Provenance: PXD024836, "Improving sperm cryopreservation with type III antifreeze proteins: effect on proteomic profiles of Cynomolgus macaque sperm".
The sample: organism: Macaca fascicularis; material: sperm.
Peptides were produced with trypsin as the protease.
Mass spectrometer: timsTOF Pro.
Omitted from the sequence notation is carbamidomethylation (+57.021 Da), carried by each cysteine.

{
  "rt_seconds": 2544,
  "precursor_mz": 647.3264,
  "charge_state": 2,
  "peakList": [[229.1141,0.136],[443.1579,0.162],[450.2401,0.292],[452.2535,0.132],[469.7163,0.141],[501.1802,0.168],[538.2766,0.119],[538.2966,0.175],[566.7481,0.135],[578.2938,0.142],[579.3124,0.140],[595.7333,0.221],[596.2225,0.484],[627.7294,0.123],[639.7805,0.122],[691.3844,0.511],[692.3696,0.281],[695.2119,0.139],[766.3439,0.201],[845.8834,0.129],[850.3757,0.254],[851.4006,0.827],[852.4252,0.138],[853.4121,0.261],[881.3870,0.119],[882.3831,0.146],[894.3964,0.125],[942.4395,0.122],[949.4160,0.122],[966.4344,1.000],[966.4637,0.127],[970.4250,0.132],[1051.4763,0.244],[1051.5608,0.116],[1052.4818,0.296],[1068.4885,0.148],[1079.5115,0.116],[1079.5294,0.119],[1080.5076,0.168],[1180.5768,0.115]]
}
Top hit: LTIDCLQFQR
Certainty: confident
Close rivals: none close
Formula: C56H92N16O17S
Theoretical neutral mass: 1292.6547 Da
Explained intensity: 36%
Observed mass: 1292.638 Da
Specificity: one end was not made by the enzyme
Order not fixed by the main ion series: F8-R10
Identified fragments: 966.4344 [y7]; 851.4006 [y6]; 691.3844 [y5]; 450.2401 [y3]; 578.2938 [y4]; 949.4160 [y7-NH3]; 1079.5294 [y8]; 1180.5768 [y9]